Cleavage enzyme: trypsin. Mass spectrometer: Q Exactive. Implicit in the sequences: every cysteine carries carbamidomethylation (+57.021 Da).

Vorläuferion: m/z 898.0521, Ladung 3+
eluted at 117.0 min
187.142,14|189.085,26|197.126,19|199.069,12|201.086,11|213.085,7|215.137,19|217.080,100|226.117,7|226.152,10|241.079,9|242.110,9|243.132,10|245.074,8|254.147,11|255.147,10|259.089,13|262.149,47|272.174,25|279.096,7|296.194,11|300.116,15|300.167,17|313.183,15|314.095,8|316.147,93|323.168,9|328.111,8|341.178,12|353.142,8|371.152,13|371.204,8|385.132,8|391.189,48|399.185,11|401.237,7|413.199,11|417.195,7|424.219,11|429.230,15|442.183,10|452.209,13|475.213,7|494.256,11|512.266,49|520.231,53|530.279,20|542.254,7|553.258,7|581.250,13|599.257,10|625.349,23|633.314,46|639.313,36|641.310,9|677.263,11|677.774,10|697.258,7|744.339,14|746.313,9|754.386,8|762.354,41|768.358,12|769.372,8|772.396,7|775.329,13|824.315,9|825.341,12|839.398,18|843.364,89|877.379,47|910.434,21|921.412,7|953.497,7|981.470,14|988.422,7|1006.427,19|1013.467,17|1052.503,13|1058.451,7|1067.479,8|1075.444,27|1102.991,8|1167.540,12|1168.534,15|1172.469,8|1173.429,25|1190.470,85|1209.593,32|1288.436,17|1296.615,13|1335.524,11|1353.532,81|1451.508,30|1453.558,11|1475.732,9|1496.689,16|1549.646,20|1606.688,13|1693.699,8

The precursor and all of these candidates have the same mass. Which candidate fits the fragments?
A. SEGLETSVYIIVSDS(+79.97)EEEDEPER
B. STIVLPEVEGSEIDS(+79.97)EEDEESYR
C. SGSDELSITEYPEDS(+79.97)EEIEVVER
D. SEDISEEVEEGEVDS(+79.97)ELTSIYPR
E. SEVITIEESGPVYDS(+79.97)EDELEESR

SEVITIEESGPVYDS(+79.97)EDELEESR, labeled E.

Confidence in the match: confident
Labelled peaks:
187.142  int. IT-CO
189.085  a2
197.126  int. PV
199.069  b2-H2O
215.137  int. IT
217.080  b2
241.079  int. EE-H2O
242.110  int. SGP
243.132  int. IE
245.074  int. ED
254.147  int. GPV
259.089  int. EE
262.149  y2
279.096  int. YD
316.147  b3
341.178  int. SGPV
371.152  int. ESGP
391.189  y3
401.237  a4
429.230  b4
475.213  int. PVYD
512.266  b5-H2O
520.231  y4
530.279  b5
625.349  b6-H2O
633.314  y5
677.263  y11-H3PO4²⁺
744.339  y6-H2O
754.386  b7-H2O
762.354  y6
772.396  b7
775.329  y13-H3PO4²⁺
824.315  y13²⁺
877.379  y7
988.422  y8-H2O
1006.427  y8
1075.444  y9-H3PO4
1173.429  y9
1190.470  y10-H3PO4
1288.436  y10
1353.532  y11-H3PO4
1451.508  y11
1549.646  y13-H3PO4
1693.699  y15-H3PO4